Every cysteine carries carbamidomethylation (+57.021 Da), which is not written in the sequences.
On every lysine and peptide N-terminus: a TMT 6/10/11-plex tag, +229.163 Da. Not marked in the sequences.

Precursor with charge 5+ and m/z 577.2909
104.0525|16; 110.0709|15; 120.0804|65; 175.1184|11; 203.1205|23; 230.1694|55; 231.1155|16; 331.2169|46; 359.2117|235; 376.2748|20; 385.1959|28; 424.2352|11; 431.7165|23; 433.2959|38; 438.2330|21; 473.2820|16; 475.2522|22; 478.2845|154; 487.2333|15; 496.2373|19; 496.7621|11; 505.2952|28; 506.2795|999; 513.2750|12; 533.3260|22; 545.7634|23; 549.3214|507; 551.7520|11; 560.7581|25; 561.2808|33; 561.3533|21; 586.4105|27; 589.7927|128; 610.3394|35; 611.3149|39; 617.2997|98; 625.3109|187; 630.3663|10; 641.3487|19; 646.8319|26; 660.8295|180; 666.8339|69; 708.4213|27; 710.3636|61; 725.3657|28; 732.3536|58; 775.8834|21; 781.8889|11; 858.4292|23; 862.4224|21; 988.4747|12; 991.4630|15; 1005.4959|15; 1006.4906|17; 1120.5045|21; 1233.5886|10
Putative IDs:
  RDGFVMGEGAAVMVLEEHDHAVQR (firm)
PTMs: only the fixed ones | Molecular formula: C120[13C]4H197N36[15N]O38S2 | Calculated mass: 2881.4166 Da | Precursor error: +0.5 ppm | Backbone bonds with an ion: 15 of 23 | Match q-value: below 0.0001 | Order not shown by the fragments: R1-G7, A21-Q23
What each peak is:
- 104.0525: immonium M
- 110.0709: immonium H
- 120.0804: immonium F
- 175.1184: y1
- 230.1694: whole tag
- 431.7165: y7²⁺
- 473.2820: y4
- 487.2333: y8-H2O²⁺
- 496.2373: y8²⁺
- 496.7621: b7²⁺
- 551.7520: y9-H2O²⁺
- 560.7581: y9²⁺
- 561.2808: b8²⁺
- 589.7927: b9²⁺
- 610.3394: y5
- 617.2997: y10²⁺
- 625.3109: b10²⁺
- 660.8295: b11²⁺
- 666.8339: y11²⁺
- 710.3636: b12²⁺
- 725.3657: y6
- 732.3536: y12²⁺
- 775.8834: b13²⁺
- 781.8889: y13²⁺
- 862.4224: y7
- 991.4630: y8
- 1120.5045: y9
- 1233.5886: y10

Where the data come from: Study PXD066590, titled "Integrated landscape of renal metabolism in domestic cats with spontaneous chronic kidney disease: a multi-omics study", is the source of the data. The specimen is from Felis catus. The proteins had been digested by trypsin. Source instrument: Orbitrap Fusion Lumos.